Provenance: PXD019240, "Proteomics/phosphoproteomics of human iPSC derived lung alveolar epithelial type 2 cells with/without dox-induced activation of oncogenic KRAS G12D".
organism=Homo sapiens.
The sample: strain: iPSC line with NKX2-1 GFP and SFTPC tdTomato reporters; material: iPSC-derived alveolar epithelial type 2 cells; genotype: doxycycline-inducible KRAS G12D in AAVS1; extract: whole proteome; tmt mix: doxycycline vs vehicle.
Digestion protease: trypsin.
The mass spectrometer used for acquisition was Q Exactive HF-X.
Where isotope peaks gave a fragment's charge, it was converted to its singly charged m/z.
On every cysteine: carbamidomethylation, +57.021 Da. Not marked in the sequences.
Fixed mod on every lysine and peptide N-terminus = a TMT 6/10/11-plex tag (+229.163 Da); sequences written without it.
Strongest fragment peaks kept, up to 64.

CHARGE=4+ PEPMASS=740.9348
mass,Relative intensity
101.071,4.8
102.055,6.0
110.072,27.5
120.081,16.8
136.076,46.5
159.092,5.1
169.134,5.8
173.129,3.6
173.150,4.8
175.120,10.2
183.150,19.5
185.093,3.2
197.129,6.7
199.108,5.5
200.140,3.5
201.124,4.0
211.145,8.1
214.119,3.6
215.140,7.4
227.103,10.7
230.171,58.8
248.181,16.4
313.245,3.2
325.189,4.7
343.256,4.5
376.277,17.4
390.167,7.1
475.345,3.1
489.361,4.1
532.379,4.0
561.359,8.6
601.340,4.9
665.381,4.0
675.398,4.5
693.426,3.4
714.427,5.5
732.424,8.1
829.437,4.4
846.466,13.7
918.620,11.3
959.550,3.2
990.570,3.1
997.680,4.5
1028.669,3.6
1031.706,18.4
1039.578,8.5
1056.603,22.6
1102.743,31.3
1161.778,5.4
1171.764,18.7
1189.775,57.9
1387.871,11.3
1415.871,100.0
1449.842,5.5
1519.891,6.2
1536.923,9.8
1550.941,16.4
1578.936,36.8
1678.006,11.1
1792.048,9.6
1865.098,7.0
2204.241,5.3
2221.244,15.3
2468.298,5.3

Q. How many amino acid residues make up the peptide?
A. It contains 21 residues.

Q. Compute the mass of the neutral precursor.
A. From (m/z − 1.00728) × 4 we get 2959.710 Da.

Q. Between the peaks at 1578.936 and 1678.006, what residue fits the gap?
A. The separation is 99.070, consistent with valine (V) at residue mass 99.068.

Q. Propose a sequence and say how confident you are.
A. LKAFLASPEYVNLPINGNGKQ [99%]

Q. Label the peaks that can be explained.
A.
  1415.87 b9+
  230.17 whole tag
  1189.78 b7+
  136.08 Y immonium
  1578.94 b10+
  1102.74 b6+
  1056.60 y8+
  183.15 LP-CO internal
  1171.76 b7-H2O+
  1031.71 b5+
  120.08 F immonium
  1550.94 a10+
  846.47 y6+
  1387.87 a9+
  918.62 b4+
  1678.01 b11+
  227.10 PE internal
  1792.05 b12+
  561.36 y3+
  1039.58 y8-NH3+
  211.15 LP internal
  732.42 y5+
  390.17 PEY internal
  102.06 E immonium
  199.11 PE-CO internal
  1161.78 a7+
  101.07 Q immonium
  325.19 NLP internal
  343.26 b1+
  675.40 y4+
  829.44 y6-NH3+
  214.12 VN internal
  959.55 y7+
  185.09 SP internal

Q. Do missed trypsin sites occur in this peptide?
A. 2 missed, following K2 and K20.